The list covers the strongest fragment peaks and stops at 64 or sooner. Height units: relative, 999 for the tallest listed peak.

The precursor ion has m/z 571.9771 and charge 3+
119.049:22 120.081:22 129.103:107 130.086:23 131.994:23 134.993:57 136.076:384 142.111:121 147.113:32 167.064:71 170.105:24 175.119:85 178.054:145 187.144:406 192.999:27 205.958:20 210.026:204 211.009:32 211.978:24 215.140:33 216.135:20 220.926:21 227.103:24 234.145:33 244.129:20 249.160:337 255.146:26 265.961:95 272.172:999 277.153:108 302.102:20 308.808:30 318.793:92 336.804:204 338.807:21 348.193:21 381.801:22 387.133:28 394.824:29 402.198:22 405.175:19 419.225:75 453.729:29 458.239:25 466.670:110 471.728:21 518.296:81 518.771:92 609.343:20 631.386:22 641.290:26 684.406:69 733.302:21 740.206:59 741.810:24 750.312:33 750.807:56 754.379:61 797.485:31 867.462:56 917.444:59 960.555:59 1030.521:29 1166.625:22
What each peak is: 175.12 is y1 +R | 272.17 is y2 +P | 458.24 is y4 +AD | 684.41 is y6 +LI | 797.49 is y7 +L | 960.56 is y8 +Y | 277.15 is b2 +YL | 348.19 is b3 +A | 754.38 is b6 +YDK | 917.44 is b7 +Y | 1030.52 is b8 +L | 255.15 is y2-NH3 | 249.16 is a2 | 216.14 is internal-DK-CO | 244.13 is internal-DK | 136.08 is Imm-Y
Suggested sequence: YLAYDKYLLIADPR (firm, 99%)
Modifications: none; Molecular formula: C82H124N18O22; Precursor mass error: -2.5 ppm; Matched intensity: 45%; Cleavages seen: 8 of 13; Precursor neutral mass: 1712.909 Da; Stretches of unproven order: Y1-L2, Y4-K6, A11-D12

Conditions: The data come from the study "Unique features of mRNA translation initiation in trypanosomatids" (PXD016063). The study's record names Leishmania tarentolae and Trypanosoma cruzi strain CL Brener. Protease: trypsin. What were the spectra measured on? Q Exactive.